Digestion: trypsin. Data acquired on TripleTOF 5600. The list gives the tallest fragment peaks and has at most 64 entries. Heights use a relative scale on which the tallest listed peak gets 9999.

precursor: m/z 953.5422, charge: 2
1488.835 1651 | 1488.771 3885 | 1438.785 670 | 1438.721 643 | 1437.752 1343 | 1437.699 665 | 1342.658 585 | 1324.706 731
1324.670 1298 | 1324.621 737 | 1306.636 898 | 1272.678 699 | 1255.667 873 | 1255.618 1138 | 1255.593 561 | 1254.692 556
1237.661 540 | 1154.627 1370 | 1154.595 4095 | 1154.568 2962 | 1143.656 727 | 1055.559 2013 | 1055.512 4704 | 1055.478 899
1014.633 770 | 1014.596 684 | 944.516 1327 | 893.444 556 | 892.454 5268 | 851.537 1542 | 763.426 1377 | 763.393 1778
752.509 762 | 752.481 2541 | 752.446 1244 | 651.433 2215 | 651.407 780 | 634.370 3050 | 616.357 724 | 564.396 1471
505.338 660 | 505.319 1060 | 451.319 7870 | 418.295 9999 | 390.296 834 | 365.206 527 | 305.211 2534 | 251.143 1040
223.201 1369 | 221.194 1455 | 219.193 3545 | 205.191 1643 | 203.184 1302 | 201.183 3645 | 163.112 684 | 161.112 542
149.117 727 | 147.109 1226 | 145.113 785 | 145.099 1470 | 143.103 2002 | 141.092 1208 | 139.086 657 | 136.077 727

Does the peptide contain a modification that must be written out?
Yes. Modification entry: an iTRAQ 8-plex tag on the N-terminus and an iTRAQ 8-plex tag on K11.

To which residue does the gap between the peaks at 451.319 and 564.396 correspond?
Here the gap is 113.077, a match for leucine or isoleucine (L/I) with its residue mass of 113.084.

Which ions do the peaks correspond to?
451.319 = y1, 564.396 = y2, 651.433 = y3, 752.481 = y4, 851.537 = y5, 1014.596 = y6, 1143.656 = y7, 1272.678 = y8, 1488.771 = y10, 418.295 = b1, 505.338 = b2, 634.370 = b3, 763.426 = b4, 892.454 = b5, 1055.512 = b6, 1154.595 = b7, 1255.618 = b8, 1342.658 = b9, 1254.692 = y8-H2O, 1255.667 = y8-NH3, 616.357 = b3-H2O, 1324.670 = b9-H2O, 1437.752 = b10-H2O, 390.296 = a1, 944.516 = precursor-H2O 2+, 136.077 = imm(Y), 305.211 = cleaved tag

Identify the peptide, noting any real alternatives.
[+304.2054]-ISEEEYVTSIK[+304.2054] 99%